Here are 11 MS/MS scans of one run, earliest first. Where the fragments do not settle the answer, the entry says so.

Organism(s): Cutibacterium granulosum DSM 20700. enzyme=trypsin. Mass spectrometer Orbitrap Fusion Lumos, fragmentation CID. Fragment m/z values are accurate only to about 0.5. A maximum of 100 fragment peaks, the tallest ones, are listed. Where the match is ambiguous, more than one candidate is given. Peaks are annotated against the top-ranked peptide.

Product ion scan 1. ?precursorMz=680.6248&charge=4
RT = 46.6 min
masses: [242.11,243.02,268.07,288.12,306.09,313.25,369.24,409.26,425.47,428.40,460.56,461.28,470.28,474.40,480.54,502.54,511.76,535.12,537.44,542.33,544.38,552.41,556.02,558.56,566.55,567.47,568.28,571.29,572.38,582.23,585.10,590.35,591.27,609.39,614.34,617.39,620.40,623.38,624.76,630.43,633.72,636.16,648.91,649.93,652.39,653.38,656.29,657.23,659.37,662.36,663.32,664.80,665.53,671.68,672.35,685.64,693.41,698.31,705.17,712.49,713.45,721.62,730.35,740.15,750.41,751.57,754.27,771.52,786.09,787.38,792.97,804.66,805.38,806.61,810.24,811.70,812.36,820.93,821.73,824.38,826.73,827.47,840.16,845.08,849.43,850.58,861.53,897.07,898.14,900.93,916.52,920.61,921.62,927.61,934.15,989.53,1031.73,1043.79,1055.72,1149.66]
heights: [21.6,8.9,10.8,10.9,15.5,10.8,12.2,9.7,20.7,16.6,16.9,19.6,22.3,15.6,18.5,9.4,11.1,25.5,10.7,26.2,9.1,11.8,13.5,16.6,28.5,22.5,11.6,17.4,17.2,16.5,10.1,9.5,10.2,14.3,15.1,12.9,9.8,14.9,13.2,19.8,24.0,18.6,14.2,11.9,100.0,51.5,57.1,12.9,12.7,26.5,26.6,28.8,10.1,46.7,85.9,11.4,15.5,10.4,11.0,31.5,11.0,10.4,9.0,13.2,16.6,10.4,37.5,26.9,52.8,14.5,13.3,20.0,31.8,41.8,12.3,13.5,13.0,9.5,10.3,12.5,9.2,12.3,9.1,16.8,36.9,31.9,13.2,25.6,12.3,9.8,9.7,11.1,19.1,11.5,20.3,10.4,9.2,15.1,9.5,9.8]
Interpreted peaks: b2 (242.11), b3 (313.25), b8++ (425.47), b12++ (648.91), y12++ (712.49), b7 (750.41), b7 M+1 (751.57), y13++ (786.09), b8 or b23+++ (849.43), b9 (920.61), b11 (1149.66)
Proposed sequence: LQAKPVIVATQM[+15.9949]LESM[+15.9949]IHAPRPTR
Match confidence: 0.99
Could also be: none

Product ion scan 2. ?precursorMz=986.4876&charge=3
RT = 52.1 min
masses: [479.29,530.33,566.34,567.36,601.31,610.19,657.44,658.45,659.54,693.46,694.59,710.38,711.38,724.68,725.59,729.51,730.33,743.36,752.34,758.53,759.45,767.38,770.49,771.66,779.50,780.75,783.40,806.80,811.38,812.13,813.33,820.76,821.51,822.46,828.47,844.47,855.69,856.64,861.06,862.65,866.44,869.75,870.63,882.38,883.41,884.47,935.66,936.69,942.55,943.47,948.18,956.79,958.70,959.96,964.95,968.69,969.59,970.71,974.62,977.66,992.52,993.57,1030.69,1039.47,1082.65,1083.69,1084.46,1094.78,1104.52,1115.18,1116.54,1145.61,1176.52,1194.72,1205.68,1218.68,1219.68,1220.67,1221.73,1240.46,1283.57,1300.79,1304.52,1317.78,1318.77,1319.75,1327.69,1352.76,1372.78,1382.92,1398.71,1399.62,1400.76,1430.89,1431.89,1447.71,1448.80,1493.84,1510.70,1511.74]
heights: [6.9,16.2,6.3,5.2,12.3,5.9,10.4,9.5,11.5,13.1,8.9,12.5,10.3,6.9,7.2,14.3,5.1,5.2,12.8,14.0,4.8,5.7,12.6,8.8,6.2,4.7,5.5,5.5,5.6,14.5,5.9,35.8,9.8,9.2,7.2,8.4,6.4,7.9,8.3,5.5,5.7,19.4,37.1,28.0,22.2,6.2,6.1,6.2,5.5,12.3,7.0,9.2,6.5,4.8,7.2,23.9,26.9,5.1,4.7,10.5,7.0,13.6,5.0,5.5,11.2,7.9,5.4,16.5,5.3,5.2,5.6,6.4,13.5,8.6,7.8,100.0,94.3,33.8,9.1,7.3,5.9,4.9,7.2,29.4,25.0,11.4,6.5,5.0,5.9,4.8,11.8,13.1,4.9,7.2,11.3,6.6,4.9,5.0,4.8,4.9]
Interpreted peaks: y4 (530.33), y5 (601.31), y6 (729.51), y6 M+1 (730.33), b6 (770.49), y7 (844.47), b16++ (935.66), y19++ (1094.78), b19++ (1115.18), y20++ (1176.52), b23++ (1327.69), b11 (1352.76), y12 (1447.71), y12 M+1 (1448.80), b13 (1510.70), b13 M+1 (1511.74)
Proposed sequence: VLHEKYPELNEASPFDMIDKAPEER
Match confidence: 0.99
Could also be: none

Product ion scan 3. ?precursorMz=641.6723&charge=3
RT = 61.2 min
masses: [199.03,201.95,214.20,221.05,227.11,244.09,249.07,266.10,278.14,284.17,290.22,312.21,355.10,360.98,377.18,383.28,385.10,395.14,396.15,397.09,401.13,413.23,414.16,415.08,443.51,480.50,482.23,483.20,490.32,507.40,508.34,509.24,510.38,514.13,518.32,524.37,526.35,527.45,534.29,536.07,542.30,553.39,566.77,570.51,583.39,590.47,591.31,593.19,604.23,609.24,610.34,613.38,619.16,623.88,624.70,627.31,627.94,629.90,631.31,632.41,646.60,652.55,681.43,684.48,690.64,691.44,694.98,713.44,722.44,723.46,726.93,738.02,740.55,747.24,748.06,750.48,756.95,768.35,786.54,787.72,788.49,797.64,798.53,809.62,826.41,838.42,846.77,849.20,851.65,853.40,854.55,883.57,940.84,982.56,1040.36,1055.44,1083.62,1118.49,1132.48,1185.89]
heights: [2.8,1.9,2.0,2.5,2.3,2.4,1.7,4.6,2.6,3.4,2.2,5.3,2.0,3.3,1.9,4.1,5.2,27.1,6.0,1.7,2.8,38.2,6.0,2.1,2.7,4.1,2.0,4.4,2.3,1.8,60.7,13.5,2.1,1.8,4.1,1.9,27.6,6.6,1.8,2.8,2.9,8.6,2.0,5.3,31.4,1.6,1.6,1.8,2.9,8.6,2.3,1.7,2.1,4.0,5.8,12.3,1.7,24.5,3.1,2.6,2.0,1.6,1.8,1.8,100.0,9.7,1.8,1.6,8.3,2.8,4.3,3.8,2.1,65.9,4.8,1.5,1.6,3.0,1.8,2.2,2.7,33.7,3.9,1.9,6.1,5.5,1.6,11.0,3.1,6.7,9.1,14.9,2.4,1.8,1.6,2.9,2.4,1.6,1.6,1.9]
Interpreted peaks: b2-H2O (199.03), y2 (278.14), b3-H2O (312.21), b4-H2O (413.23), b4-H2O M+1 (414.16), y8++ (483.20), b5-H2O or y14-H2O+++ (526.35), y10++ (583.39), b6-H2O (627.31), y12++ (690.64), y13++ (747.24), y14++ (797.64)
Proposed sequence: ESLTLTLLSDESKEVMK
Match confidence: 0.98
Could also be: none

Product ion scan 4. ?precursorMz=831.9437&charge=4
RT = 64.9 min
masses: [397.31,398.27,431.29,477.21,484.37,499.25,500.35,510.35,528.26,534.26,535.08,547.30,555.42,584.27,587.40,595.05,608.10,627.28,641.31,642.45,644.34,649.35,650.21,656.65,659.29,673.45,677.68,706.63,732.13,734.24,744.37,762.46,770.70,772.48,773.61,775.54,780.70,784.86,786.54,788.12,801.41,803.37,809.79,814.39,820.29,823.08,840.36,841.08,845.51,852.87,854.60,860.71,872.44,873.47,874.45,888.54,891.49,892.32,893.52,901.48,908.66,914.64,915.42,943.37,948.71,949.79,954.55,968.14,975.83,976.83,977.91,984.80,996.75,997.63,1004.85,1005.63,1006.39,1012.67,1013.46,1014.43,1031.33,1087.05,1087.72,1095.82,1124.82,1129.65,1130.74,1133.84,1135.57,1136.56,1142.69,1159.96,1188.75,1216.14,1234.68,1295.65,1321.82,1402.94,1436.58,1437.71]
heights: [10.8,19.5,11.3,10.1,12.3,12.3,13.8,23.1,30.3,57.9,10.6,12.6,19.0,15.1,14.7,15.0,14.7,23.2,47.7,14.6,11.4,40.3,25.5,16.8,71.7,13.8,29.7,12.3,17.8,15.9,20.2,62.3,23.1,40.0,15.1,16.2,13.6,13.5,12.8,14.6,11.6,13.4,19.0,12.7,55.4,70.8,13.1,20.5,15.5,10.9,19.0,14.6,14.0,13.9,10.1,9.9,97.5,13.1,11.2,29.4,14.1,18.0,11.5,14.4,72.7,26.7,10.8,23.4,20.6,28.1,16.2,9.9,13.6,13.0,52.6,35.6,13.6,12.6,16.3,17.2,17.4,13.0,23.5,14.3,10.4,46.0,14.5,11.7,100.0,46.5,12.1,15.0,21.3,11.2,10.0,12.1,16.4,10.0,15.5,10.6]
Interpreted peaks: b5 (555.42), b11++ or y17+++ (595.05), y5 (641.31), b12++ (659.29), b7 (770.70), b14++ (772.48), y15++ (786.54), b15-H2O++ (820.29), b8-NH3 (854.60), y17++ (891.49), y8 (908.66), y18++ (948.71), b10 (1087.72), b11 (1188.75), y13 (1295.65)
Proposed sequence: AKIELSQTSETQINLPYITAGSAGPLHLDEK
Match confidence: 0.90
Could also be: none

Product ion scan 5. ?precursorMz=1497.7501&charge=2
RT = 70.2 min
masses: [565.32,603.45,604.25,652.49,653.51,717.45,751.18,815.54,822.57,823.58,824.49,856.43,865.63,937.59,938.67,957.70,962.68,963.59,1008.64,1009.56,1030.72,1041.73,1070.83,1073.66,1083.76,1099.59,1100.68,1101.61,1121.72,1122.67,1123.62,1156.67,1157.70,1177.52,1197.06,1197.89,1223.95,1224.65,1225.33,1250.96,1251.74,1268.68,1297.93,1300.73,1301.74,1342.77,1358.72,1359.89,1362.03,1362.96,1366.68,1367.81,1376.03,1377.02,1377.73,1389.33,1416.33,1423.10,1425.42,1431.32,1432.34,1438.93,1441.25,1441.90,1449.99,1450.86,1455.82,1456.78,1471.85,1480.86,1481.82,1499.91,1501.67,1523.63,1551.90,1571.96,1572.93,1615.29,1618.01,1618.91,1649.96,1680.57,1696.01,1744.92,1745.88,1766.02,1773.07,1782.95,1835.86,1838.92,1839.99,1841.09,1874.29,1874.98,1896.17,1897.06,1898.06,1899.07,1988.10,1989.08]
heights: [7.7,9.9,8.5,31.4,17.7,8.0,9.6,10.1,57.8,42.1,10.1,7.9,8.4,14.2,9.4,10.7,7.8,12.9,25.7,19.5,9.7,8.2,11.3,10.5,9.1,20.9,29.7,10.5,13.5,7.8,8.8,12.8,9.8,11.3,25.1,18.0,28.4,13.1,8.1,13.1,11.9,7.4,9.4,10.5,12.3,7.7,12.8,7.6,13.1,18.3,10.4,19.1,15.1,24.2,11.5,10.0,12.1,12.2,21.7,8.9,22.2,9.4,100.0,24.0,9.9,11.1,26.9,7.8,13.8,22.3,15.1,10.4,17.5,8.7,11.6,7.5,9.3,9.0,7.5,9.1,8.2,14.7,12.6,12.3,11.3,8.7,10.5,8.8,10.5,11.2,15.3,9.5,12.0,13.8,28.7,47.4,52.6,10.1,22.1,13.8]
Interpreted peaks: y5 (565.32), b5 (603.45), y6 (652.49), y6 M+1 (653.51), b7 (815.54), y8 (822.57), y9 (937.59), y9 M+1 (938.67), b8 (962.68), y10 (1008.64), y10 M+1 (1009.56), b9 (1099.59), y11 (1121.72), y11 M+1 (1122.67), b10 (1156.67), b10 M+1 (1157.70), b12 (1300.73), y14 (1449.99), y14 M+1 (1450.86), b17 (1744.92), b17 M+1 (1745.88), y19 (1838.92), y19 M+1 (1839.99), y20 (1896.17)
Proposed sequence: DKPFDLVFHGGSGSTAQEIADAVSYGVVK
Match confidence: 0.99
Could also be: none

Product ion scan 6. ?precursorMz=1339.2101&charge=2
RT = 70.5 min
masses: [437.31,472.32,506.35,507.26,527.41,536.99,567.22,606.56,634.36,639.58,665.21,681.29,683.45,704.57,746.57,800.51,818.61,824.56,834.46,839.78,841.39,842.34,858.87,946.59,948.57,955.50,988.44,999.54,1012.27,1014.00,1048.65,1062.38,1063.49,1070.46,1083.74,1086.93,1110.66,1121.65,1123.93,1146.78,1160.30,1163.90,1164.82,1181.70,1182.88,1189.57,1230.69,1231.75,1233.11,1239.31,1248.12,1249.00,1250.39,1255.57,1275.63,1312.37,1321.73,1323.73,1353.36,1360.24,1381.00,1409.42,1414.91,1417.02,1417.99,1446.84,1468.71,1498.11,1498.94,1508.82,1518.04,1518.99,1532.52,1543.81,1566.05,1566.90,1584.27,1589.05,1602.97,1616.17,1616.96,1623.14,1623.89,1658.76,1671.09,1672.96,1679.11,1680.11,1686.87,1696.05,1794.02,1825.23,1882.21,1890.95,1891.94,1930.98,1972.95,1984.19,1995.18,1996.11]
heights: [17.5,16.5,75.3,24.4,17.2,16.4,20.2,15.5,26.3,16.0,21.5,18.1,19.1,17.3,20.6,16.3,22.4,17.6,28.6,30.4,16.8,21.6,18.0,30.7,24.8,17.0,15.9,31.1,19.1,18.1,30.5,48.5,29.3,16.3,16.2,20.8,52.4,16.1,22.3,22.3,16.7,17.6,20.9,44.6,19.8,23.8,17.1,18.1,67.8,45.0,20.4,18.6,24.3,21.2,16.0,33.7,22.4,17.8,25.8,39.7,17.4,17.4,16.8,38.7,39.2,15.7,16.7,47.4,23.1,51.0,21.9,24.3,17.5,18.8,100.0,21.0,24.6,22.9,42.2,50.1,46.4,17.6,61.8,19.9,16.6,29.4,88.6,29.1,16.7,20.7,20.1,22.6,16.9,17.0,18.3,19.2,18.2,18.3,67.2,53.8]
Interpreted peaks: y4 (506.35), y4 M+1 (507.26), y5 (634.36), b7 (683.45), y7-H2O (800.51), y7 (818.61), b11 (999.54), y9 (1110.66), y10 (1181.70), y10 M+1 (1182.88), y24++ (1239.31), y13 (1508.82), y14 (1566.05), y14 M+1 (1566.90), y15 (1679.11), y15 M+1 (1680.11), y16 (1794.02), b20 (1930.98), y19 (1995.18), y19 M+1 (1996.11)
Proposed sequence: TVVNVGIGGSDLGPVMAYEALKPYVK
Match confidence: 0.90
Could also be: none

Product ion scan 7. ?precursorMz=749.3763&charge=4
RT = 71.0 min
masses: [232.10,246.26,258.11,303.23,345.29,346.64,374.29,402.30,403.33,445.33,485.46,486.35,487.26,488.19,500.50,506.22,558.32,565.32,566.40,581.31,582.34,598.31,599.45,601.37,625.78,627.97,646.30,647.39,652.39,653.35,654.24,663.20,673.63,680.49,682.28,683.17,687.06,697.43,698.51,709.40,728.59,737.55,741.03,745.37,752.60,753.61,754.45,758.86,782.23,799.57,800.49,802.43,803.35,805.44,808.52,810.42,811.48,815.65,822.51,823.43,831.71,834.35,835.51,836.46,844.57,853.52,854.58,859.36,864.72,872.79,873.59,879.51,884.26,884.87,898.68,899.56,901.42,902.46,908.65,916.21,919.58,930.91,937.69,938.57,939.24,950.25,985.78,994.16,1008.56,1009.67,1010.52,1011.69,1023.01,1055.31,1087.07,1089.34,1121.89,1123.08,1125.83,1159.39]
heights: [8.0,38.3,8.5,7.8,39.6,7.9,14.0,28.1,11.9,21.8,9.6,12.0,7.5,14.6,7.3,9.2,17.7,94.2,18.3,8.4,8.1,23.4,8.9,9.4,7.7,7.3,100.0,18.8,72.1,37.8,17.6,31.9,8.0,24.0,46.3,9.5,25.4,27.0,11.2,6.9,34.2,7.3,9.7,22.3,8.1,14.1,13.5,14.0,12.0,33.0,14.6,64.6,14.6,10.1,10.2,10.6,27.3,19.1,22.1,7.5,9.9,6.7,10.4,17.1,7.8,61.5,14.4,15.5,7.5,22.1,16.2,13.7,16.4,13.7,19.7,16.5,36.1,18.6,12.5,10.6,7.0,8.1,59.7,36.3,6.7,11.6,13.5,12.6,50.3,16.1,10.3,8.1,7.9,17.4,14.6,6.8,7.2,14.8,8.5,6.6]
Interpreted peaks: y2 (246.26), y3 (345.29), y4 (402.30), b4 (488.19), y5 (565.32), y5 M+1 (566.40), y12++ (625.78), y6 (652.39), y6 M+1 (653.35), b19+++ (663.20), y8-NH3 (805.44), y8 (822.51), y8 M+1 (823.43), y9-H2O (919.58), b18++ (937.69), b19++ (994.16), y10 (1008.56), y10 M+1 (1009.67), b21++ (1087.07)
Proposed sequence: DKPFDLVFHGGSGSTAQEIADAVSYGVVK
Match confidence: 0.99
Could also be: none

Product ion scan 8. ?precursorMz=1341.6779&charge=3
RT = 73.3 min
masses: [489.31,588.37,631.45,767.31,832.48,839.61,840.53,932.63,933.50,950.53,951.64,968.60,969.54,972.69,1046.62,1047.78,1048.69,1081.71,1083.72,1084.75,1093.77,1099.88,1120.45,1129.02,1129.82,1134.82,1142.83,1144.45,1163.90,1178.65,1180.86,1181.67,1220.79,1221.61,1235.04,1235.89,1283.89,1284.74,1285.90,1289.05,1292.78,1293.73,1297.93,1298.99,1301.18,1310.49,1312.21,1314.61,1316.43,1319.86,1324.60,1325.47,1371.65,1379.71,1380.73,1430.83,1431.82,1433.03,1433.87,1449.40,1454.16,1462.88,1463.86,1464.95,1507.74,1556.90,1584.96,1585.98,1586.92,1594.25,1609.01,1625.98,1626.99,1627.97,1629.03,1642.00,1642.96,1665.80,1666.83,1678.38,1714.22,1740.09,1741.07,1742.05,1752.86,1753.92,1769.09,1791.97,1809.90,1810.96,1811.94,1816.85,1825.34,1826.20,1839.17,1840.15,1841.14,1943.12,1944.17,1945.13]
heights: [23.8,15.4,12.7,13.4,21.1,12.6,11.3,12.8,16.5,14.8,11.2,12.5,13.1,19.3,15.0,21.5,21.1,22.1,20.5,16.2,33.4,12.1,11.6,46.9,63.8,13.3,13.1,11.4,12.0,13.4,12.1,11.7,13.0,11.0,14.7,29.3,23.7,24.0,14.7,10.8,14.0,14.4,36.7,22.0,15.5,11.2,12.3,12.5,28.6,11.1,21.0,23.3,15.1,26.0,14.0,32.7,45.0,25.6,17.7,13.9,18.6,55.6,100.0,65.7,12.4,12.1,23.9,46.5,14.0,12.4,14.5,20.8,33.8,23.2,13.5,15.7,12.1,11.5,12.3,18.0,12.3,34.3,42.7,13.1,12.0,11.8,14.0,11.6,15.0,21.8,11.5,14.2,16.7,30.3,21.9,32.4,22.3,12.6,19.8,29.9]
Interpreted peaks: y4 (489.31), y5 (588.37), y8 (932.63), b10 (968.60), y9 (1046.62), b11 (1083.72), b11 M+1 (1084.75), y21++ (1142.83), b13 (1283.89), b13 M+1 (1284.74), b14 (1430.83), y29++ (1584.96), b17 (1740.09), b17 M+1 (1741.07), b18 (1839.17)
Proposed sequence: AADEVIAGKLDAEFPLVVFQTGSGTQSNMNTNEVISNR
Match confidence: 0.90
Could also be: none

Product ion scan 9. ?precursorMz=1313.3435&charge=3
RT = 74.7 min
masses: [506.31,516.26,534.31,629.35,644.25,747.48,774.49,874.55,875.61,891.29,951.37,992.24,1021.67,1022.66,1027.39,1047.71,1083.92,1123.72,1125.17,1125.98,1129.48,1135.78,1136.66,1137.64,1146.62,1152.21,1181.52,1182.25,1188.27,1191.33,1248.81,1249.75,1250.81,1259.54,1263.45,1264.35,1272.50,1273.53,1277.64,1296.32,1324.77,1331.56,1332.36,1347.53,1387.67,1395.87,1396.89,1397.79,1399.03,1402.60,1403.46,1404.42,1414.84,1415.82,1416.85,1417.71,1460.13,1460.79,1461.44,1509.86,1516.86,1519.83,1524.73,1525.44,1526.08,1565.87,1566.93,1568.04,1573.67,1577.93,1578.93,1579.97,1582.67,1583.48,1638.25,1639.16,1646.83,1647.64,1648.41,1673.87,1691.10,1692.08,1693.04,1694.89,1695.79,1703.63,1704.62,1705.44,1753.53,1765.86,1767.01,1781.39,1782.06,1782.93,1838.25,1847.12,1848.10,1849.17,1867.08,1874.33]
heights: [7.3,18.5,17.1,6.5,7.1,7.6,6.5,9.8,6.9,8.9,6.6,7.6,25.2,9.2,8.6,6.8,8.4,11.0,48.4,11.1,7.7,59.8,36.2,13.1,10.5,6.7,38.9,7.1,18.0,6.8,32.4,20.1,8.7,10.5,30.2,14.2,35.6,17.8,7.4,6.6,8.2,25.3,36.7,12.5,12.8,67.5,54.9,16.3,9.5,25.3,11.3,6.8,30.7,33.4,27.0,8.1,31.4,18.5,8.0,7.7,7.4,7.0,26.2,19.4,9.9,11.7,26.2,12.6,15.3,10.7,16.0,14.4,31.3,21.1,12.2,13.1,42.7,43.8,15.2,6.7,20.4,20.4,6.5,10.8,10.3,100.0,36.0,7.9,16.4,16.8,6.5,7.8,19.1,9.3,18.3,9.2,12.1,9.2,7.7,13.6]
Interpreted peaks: b5 (534.31), y8 (874.55), y8 M+1 (875.61), y9 (1021.67), y9 M+1 (1022.66), y10 (1135.78), y10 M+1 (1136.66), b11-H2O (1146.62), y21++ (1181.52), y11 (1248.81), y11 M+1 (1249.75), b23++ (1272.50), b12 (1277.64), y23++ (1331.56), y12 (1395.87), y12 M+1 (1396.89), b25++ (1402.60), b13 (1414.84), y26++ (1460.13), y14 (1565.87), b14 (1577.93), b30++ (1703.63), b16 or b33++ (1847.12), y17-H2O (1848.10), y17-H2O M+1 (1849.17)
Proposed sequence: TYLGVIEDESGLHYLRPETAQGIFINFQNVVTSAR
Match confidence: 0.99
Could also be: none

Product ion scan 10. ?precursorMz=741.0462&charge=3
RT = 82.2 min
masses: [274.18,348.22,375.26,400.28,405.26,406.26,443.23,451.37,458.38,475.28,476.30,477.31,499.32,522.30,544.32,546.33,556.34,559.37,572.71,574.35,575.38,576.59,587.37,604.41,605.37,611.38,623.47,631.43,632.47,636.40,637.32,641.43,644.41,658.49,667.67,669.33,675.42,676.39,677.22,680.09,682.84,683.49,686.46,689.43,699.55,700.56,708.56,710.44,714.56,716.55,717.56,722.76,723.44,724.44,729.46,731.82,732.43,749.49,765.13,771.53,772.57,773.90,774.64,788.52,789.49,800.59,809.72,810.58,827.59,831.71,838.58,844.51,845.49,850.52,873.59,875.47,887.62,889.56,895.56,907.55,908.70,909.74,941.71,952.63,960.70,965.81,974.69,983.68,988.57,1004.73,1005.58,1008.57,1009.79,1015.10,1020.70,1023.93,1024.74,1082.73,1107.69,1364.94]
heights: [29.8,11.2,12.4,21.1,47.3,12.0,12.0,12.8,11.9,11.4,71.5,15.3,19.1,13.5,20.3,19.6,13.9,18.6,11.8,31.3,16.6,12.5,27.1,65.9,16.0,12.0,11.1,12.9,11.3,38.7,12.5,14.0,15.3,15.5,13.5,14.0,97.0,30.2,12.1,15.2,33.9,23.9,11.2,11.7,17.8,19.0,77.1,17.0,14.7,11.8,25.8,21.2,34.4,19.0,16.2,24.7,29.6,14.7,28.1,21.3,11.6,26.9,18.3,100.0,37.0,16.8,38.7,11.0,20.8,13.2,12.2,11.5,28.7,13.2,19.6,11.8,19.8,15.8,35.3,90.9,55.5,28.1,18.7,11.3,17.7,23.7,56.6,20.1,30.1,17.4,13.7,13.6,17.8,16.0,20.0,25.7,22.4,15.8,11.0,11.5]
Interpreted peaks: y2 (274.18), y3 (405.26), y3 M+1 (406.26), b4-NH3 (443.23), y4 (476.30), y4 M+1 (477.31), b5 (559.37), y5-NH3 (587.37), y5 (604.41), y5 M+1 (605.37), y12++ (631.43), b7-H2O (669.33), y6 (675.42), y6 M+1 (676.39), b15-H2O++ (708.56), y14++ (710.44), b15++ (717.56), b16++ (773.90), y7 (788.52), y7 M+1 (789.49), b17++ (809.72), b18++ (873.59), y8 (887.62), b20++ (974.69), y9 (988.57)
Proposed sequence: KTDDVAGDGTTTATVLAQAMVR
Match confidence: 0.99
Could also be: none

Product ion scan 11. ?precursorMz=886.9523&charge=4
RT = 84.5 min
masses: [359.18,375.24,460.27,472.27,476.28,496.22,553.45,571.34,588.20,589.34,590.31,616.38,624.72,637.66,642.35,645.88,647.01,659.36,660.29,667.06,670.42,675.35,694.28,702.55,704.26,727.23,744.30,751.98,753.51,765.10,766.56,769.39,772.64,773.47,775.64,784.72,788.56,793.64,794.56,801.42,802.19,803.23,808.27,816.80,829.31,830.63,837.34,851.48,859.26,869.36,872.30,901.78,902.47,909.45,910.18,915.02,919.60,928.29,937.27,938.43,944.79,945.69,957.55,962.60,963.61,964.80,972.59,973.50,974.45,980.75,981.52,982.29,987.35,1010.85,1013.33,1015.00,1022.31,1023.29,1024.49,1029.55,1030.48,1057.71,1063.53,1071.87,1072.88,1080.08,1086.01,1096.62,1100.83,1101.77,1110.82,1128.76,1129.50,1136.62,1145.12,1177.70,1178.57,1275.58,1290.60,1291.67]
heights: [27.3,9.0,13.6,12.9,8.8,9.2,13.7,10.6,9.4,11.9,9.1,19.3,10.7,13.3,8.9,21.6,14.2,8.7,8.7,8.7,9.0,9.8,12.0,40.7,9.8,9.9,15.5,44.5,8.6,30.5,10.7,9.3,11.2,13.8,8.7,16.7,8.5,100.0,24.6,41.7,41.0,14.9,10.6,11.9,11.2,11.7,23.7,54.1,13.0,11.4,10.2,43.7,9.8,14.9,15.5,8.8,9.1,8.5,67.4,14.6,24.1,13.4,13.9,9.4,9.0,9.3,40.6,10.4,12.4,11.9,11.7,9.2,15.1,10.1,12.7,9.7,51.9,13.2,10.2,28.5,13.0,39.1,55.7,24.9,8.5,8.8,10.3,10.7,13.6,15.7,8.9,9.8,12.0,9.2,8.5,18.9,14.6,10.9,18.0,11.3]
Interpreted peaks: y3 or b3 (359.18), b4 (460.27), y4 (472.27), y5 (571.34), b6 (588.20), b7 (659.36), b14++ (702.55), y13++ (765.10), b8-H2O (769.39), y14++ (793.64), b16++ (801.42), y7 or b17++ (837.34), y16++ (901.78), y17++ (937.27), y18++ (972.59), y8 (974.45), y19++ (1022.31), b22++ (1057.71), y20++ (1071.87), b13 (1290.60), b13 M+1 (1291.67)
Proposed sequence: NMITGAAQM[+15.9949]DGAILVVAATDGPMPQTHEHVLLAR
Match confidence: 0.80
Could also be: NM[+15.9949]ITGAAQMDGAILVVAATDGPMPQTHEHVLLAR 0.15
The doubt is over which residue is modified.